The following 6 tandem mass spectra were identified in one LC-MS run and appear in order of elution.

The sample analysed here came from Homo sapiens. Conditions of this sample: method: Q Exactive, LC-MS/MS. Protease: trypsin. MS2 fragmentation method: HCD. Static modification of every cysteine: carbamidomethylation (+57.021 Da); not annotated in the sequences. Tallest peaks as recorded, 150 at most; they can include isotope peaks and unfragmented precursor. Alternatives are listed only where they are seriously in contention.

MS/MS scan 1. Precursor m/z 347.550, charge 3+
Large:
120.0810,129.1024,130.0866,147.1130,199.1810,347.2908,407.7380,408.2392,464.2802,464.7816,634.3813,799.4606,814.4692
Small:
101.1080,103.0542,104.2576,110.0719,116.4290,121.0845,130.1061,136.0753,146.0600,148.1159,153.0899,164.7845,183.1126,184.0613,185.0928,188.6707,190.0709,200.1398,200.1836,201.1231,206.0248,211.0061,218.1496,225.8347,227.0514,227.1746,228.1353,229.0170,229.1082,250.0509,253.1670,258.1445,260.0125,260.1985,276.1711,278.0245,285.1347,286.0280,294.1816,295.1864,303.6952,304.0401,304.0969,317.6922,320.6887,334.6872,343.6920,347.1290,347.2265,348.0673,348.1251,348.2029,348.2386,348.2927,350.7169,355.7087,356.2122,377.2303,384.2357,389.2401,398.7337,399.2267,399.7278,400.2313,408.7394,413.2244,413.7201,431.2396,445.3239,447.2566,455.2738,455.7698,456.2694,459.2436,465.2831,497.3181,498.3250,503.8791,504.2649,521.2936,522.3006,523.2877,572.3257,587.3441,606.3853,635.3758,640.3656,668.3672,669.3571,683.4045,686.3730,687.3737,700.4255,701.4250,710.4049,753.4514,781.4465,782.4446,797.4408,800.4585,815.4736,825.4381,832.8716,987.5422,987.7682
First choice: IINLRHFK - very strong, 99%
Assigned peaks: imm K (101.1080), imm H (110.0719), imm F (120.0810), imm F 13C (121.0845), y1-18 (129.1024), y1-17 (130.0866), y1-18 13C (130.1061), y1 (147.1130), y1 13C (148.1159), a2 (199.1810), internal IN-28 (200.1398), a2 13C (200.1836), b2 (227.1746), internal IN (228.1353), y2-18 (276.1711), internal HF (285.1347), y2 (294.1816), y2 13C (295.1864), y5(2+) (350.7169), internal NLR (384.2357), y6-17(2+) (399.2267), y6-17(2+) 13C (399.7278), y6(2+) (407.7380), y6(2+) 13C (408.2392), y6(2+) 13C2 (408.7394), y3 (431.2396), y7-17(2+) (455.7698), y7-17(2+) 13C (456.2694), y7(2+) (464.2802), y7(2+) 13C (464.7816), y7(2+) 13C2 (465.2831), internal INLR (497.3181), internal INLR 13C (498.3250), internal NLRH (521.2936), internal NLRH 13C (522.3006), y4 (587.3441), y5-17 (683.4045), y5 (700.4255), y5 13C (701.4250), y6-17 (797.4408), y6 (814.4692), y6 13C (815.4736)

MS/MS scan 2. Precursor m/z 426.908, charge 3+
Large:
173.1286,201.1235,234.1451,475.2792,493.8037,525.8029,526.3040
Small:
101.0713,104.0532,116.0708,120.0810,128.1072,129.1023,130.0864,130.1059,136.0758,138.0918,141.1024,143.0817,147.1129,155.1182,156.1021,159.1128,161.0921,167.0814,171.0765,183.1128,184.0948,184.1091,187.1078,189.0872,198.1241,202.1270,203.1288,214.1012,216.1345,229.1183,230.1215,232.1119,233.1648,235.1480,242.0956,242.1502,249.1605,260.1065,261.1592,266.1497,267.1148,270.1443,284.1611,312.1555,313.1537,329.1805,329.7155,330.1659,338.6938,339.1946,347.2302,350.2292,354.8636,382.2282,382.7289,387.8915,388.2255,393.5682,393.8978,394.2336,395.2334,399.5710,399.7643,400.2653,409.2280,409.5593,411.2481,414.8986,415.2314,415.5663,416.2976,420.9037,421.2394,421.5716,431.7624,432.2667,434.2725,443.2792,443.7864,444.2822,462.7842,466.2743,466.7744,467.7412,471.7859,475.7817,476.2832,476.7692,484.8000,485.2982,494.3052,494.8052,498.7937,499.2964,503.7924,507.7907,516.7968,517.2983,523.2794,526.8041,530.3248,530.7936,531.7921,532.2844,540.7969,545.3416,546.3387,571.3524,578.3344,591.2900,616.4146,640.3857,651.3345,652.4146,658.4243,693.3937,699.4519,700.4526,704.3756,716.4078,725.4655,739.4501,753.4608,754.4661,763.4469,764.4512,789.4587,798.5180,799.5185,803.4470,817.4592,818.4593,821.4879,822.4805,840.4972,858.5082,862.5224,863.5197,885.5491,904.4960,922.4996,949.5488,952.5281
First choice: DLTSVM[Oxidation]RLLSK - very strong, 99%
Assigned peaks: imm M (104.0532), y1-18 (129.1023), y1-17 (130.0864), y1-18 13C (130.1059), y1 (147.1129), internal SV-28 (159.1128), internal TS-28 (161.0921), internal TS-18 (171.0765), internal SV (187.1078), internal TS (189.0872), a2 (201.1235), a2 13C (202.1270), a2 13C2 (203.1288), y2-18 (216.1345), b2 (229.1183), b2 13C (230.1215), y2 (234.1451), y2 13C (235.1480), b3-18 (312.1555), b3 (330.1659), y3 (347.2302), y6-64(2+) (350.2292), y6(2+) (382.2282), y6(2+) 13C (382.7289), y7-64(2+) (399.7643), y7-64(2+) 13C (400.2653), p-18(3+) (420.9037), p-18(3+) 13C (421.2394), p-18(3+) 13C2 (421.5716), y7(2+) (431.7624), y7(2+) 13C (432.2667), y8-64(2+) (443.2792), y8-18(2+) (466.2743), y8-18(2+) 13C (466.7744), y8(2+) (475.2792), y8(2+) 13C (475.7817), y8(2+) 13C2 (476.2832), y9-64(2+) (493.8037), y9-64(2+) 13C (494.3052), y9-64(2+) 13C2 (494.8052), y9-18(2+) (516.7968), y9-18(2+) 13C (517.2983), y9(2+) (525.8029), y9(2+) 13C (526.3040), y9(2+) 13C2 (526.8041), y5 (616.4146), y6-64 (699.4519), y6-64 13C (700.4526), y6 (763.4469), y6 13C (764.4512), y7-64 (798.5180), y7-64 13C (799.5185), y7 (862.5224), y7 13C (863.5197), y8-64 (885.5491), y8 (949.5488)
Probably co-isolated: SLQMYLERLK, 3+, precursor 427.57. Ions: b3 (329.1805), y3 (416.2976), y4 (545.3416), y5 (658.4243), y6 (821.4879), y7 (952.5281)

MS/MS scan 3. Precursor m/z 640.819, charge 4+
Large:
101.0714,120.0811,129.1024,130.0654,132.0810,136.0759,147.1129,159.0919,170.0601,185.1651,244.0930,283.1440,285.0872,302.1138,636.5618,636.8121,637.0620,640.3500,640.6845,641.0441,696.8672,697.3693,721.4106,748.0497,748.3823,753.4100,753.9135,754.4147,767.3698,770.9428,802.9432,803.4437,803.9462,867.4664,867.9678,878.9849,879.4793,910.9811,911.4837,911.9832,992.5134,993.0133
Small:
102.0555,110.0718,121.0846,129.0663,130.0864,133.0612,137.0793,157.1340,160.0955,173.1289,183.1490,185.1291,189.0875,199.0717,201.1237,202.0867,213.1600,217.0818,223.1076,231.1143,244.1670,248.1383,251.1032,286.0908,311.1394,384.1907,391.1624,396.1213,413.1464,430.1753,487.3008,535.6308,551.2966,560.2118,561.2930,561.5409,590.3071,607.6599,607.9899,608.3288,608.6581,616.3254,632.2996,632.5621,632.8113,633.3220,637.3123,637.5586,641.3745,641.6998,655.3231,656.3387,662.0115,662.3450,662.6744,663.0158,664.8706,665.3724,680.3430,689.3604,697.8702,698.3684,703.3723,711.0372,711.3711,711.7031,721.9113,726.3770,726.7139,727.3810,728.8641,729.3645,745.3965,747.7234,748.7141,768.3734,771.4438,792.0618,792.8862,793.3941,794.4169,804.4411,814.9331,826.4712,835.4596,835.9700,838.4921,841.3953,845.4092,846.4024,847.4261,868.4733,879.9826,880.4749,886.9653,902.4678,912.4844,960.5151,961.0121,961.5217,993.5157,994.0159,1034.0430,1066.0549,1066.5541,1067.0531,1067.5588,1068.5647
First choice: WDQFYSEVLGRPTTLSETM[Oxidation]RK - very strong, 99%
Assigned peaks: imm Q (101.0714), imm E (102.0555), imm F (120.0811), imm F 13C (121.0846), y1-18 (129.1024), y1-17 (130.0864), imm Y (136.0759), imm Y 13C (137.0793), y1 (147.1129), imm W (159.0919), imm W 13C (160.0955), internal LS-28 (173.1289), internal VL-28 (185.1651), internal SE-28 (189.0875), internal SE-18 (199.0717), internal LS (201.1237), internal VL (213.1600), internal SE (217.0818), internal YS-28 (223.1076), internal DQ (244.0930), internal YS (251.1032), internal FY-28 (283.1440), b2 (302.1138), internal FY (311.1394), y6(2+) (384.1907), internal DQF (391.1624), b3-17 (413.1464), b3 (430.1753), y4-64 (487.3008), y14(3+) (535.6308), y4 (551.2966), b4-17 (560.2118), y10(2+) (590.3071), y16(3+) (607.6599), y16(3+) 13C (607.9899), y16(3+) 13C2 (608.3288), y16(3+) 13C3 (608.6581), p-17(4+) (636.5618), p-17(4+) 13C (636.8121), p-17(4+) 13C2 (637.0620), p-17(4+) 13C3 (637.3123), y17(3+) (662.0115), y17(3+) 13C (662.3450), y17(3+) 13C2 (662.6744), y12-64(2+) (664.8706), y12-64(2+) 13C (665.3724), y5 (680.3430), y12(2+) (696.8672), y12(2+) 13C (697.3693), y12(2+) 13C2 (697.8702), y12(2+) 13C3 (698.3684), y6-64 (703.3723), y18(3+) (711.0372), y18(3+) 13C (711.3711), y18(3+) 13C2 (711.7031), y13-64(2+) (721.4106), y13-64(2+) 13C (721.9113), y13(2+) (753.4100), y13(2+) 13C (753.9135), y13(2+) 13C2 (754.4147), y6 (767.3698), y6 13C (768.3734), y14-64(2+) (770.9428), y14-64(2+) 13C (771.4438), y20(3+) (792.0618), y14(2+) (802.9432), y14(2+) 13C (803.4437), y14(2+) 13C2 (803.9462), y14(2+) 13C3 (804.4411), y15(2+) (867.4664), y15(2+) 13C (867.9678), y15(2+) 13C2 (868.4733), y16-64(2+) (878.9849), y16-64(2+) 13C (879.4793), y16-64(2+) 13C2 (879.9826), y16-17(2+) (902.4678), y16(2+) (910.9811), y16(2+) 13C (911.4837), y16(2+) 13C2 (911.9832), y16(2+) 13C3 (912.4844), y17-64(2+) (960.5151), y17-64(2+) 13C (961.0121), y17-64(2+) 13C2 (961.5217), y17(2+) (992.5134), y17(2+) 13C (993.0133), y17(2+) 13C2 (993.5157), y17(2+) 13C3 (994.0159), y18-64(2+) (1034.0430), y18(2+) (1066.0549), y18(2+) 13C (1066.5541), y18(2+) 13C2 (1067.0531), y18(2+) 13C3 (1067.5588)

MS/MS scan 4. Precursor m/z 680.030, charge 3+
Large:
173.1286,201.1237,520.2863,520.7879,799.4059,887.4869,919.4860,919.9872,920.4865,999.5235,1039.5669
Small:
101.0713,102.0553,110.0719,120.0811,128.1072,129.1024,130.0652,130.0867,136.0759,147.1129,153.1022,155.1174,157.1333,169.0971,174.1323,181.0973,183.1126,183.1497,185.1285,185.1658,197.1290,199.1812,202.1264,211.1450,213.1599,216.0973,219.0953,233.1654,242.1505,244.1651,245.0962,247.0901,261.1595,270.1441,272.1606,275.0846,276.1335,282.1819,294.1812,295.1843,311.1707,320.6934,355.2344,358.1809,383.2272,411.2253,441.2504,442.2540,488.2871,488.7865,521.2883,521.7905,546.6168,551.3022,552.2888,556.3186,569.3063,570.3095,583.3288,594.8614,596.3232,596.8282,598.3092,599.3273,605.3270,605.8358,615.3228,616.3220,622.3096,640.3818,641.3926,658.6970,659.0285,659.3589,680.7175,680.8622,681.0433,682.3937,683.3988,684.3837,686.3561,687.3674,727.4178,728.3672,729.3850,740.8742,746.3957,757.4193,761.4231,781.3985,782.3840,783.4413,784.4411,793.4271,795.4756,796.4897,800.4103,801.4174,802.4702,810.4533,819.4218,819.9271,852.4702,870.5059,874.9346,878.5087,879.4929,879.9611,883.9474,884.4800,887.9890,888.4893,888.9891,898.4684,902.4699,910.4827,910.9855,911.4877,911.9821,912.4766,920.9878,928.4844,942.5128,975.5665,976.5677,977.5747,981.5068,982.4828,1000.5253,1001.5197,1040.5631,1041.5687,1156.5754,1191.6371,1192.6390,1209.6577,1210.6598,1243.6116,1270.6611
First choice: TVAQRLNTDPM[Oxidation]LLQFFK - very strong, 99%
Assigned peaks: imm Q (101.0713), imm F (120.0811), y1-18 (129.1024), y1-17 (130.0867), y1 (147.1129), a2 (173.1286), a2 13C (174.1323), b2-18 (183.1126), b2 (201.1237), b2 13C (202.1264), internal NT (216.0973), internal LQ (242.1505), a3 (244.1651), internal PM[Oxidation] (245.0962), b3 (272.1606), internal QF (276.1335), y2 (294.1812), y2 13C (295.1843), internal LLQ (355.2344), internal PM[Oxidation]L (358.1809), y3 (441.2504), y3 13C (442.2540), y8-64(2+) (488.2871), y8-64(2+) 13C (488.7865), y8(2+) (520.2863), y8(2+) 13C (520.7879), y8(2+) 13C2 (521.2883), y8(2+) 13C3 (521.7905), y4-18 (551.3022), b5 (556.3186), y4 (569.3063), y4 13C (570.3095), b11(2+) (622.3096), p-64(3+) (658.6970), p-64(3+) 13C (659.0285), p-64(3+) 13C2 (659.3589), y5 (682.3937), y5 13C (683.3988), internal PM[Oxidation]LLQF (746.3957), b7 (783.4413), b7 13C (784.4411), y6 (795.4756), y7-64 (878.5087), y15-64(2+) (887.4869), y15-64(2+) 13C (887.9890), y15-64(2+) 13C2 (888.4893), y15-64(2+) 13C3 (888.9891), y15-18(2+) (910.4827), y15-18(2+) 13C (910.9855), y15-18(2+) 13C2 (911.4877), y15-18(2+) 13C3 (911.9821), y15(2+) (919.4860), y15(2+) 13C (919.9872), y15(2+) 13C2 (920.4865), y15(2+) 13C3 (920.9878), y7 (942.5128), y8-64 (975.5665), y8-64 13C (976.5677), y8-64 13C2 (977.5747), b9-18 (981.5068), b9 (999.5235), b9 13C (1000.5253), b9 13C2 (1001.5197), y8 (1039.5669), y8 13C (1040.5631), y8 13C2 (1041.5687), y10-64 (1191.6371), y10-64 13C (1192.6390), b11 (1243.6116)

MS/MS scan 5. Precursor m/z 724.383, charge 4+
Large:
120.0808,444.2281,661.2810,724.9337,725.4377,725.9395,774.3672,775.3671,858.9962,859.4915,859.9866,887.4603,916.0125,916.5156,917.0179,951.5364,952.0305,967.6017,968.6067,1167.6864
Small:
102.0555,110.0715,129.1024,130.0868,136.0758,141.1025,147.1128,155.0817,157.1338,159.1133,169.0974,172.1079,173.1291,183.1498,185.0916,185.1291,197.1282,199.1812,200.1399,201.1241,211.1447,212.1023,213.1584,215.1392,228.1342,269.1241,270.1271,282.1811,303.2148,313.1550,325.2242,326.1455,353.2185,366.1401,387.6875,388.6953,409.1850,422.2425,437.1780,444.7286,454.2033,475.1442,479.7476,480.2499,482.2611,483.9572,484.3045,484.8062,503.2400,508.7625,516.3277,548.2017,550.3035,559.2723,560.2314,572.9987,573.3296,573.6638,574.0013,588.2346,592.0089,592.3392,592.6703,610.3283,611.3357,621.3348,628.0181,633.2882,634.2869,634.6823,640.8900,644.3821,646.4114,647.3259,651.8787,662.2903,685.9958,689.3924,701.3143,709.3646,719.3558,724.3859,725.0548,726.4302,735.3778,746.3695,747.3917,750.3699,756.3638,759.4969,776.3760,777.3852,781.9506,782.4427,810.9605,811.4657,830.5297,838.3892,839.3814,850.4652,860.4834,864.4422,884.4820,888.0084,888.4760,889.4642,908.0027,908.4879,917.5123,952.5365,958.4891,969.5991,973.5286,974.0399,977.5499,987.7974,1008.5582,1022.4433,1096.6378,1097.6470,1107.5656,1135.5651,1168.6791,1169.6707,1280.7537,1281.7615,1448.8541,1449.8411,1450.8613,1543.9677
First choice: [Acetyl]-M[Oxidation]EYDGILIAGGPGNPALAEPLIQNVRK - strong, 90%
Assigned peaks: imm E (102.0555), y1-18 (129.1024), y1-17 (130.0868), imm Y (136.0758), y1 (147.1128), internal GGP (212.1023), internal PGN (269.1241), internal PGN 13C (270.1271), internal PAL (282.1811), y2 (303.2148), internal GPGN (326.1455), internal PALA (353.2185), internal PALAE (482.2611), y8(2+) (484.3045), y8(2+) 13C (484.8062), y4 (516.3277), y16(3+) (572.9987), y17(3+) (592.0089), y17(3+) 13C (592.3392), y17(3+) 13C2 (592.6703), y19(3+) (634.6823), y11(2+) (640.8900), y5 (644.3821), y14(2+) (781.9506), y16-17(2+) (850.4652), y16(2+) (858.9962), y16(2+) 13C (859.4915), y16(2+) 13C2 (859.9866), y16(2+) 13C3 (860.4834), y18(2+) (916.0125), y18(2+) 13C (916.5156), y18(2+) 13C2 (917.0179), y18(2+) 13C3 (917.5123), y19(2+) (951.5364), y19(2+) 13C (952.0305), y19(2+) 13C2 (952.5365), y8 (967.6017), y8 13C (968.6067), y9 (1096.6378), y9 13C (1097.6470), y10 (1167.6864), y11 (1280.7537), y11 13C (1281.7615), y13 (1448.8541)

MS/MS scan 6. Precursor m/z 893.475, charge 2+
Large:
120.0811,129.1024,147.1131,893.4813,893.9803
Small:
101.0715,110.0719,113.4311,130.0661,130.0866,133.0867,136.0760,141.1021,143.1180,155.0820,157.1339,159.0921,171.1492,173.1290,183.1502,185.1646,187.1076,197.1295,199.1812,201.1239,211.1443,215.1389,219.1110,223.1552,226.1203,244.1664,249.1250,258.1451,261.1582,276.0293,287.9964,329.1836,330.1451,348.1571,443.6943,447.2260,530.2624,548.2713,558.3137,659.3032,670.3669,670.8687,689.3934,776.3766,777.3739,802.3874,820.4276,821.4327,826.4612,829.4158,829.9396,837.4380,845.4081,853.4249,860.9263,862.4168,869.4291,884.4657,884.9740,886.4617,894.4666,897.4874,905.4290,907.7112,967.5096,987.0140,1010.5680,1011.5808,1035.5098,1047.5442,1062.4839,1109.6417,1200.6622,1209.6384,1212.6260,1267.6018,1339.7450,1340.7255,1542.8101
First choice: [Acetyl]-ASFVTEVLAHSGRLEK - very strong, 99%
Assigned peaks: imm H (110.0719), imm F (120.0811), y1-18 (129.1024), y1-17 (130.0866), y1 (147.1131), internal VT-28 (173.1290), internal VT (201.1239), y2-18 (258.1451), b3-18 (330.1451), b3 (348.1571), b4 (447.2260), b5-18 (530.2624), b5 (548.2713), b6-18 (659.3032), y12(2+) (670.3669), y12(2+) 13C (670.8687), y6 (689.3934), b7 (776.3766), b7 13C (777.3739), b15(2+) (820.4276), y7 (826.4612), p-18(2+) (884.4657), p-18(2+) 13C (884.9740), p(2+) (893.4813), p(2+) 13C (893.9803), y8 (897.4874), y9 (1010.5680), y10 (1109.6417), y12 (1339.7450)